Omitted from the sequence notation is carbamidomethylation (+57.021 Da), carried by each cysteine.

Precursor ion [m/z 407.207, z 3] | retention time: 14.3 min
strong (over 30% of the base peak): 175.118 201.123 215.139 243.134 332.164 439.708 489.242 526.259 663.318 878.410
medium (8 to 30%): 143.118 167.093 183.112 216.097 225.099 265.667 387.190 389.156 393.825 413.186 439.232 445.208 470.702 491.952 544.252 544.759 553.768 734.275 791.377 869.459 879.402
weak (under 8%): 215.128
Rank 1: IEVSQHSTYR
Confidence: very high, 99%
Other possibilities: n/a
Modified residues: none
Calculated mass: 1218.5993 Da
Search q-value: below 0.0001
Organism: Phaeodactylum tricornutum
Neutral mass: 1218.599 Da
Order not fixed by the main ion series: T8-Y9
Marked peaks:
m/z 175.118: y1
m/z 215.139: a2
m/z 216.097: int SQ
m/z 225.099: int HS
m/z 243.134: b2
m/z 332.164: y5 2+
m/z 387.190: y6-H2O 2+
m/z 439.232: y3
m/z 439.708: y7 2+
m/z 489.242: y8 2+
m/z 526.259: y4
m/z 544.759: y9-H2O 2+
m/z 553.768: y9 2+
m/z 663.318: y5
m/z 791.377: y6
m/z 878.410: y7

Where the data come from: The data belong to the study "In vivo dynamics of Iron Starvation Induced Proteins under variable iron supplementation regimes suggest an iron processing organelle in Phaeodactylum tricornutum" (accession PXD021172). Taxonomy: Phaeodactylum tricornutum. Experimental condition: material: cells. Enzyme: trypsin. Instrument for these spectra: Q Exactive Plus.